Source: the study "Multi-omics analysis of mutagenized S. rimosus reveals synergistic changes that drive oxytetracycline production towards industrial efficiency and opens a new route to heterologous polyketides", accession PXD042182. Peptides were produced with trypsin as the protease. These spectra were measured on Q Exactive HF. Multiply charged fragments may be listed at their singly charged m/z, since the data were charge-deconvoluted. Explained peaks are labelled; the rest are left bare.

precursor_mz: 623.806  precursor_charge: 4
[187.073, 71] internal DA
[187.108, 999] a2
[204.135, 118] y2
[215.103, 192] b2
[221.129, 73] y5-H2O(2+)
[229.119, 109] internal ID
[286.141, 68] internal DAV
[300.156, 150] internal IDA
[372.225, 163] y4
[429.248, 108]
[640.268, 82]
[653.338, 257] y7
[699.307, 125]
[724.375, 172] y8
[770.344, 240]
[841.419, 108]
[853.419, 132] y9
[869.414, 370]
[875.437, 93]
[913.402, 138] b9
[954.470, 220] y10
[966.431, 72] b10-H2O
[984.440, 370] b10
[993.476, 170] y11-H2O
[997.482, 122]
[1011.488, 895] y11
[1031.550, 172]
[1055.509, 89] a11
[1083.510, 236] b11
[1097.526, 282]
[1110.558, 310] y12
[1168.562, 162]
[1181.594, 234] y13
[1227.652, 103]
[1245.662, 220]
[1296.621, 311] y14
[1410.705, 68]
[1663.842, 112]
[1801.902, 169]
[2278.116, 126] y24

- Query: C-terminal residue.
  K, lysine.

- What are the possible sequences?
  DVTDGRGPDAVIDAVGTEAHGSPAGK [confident]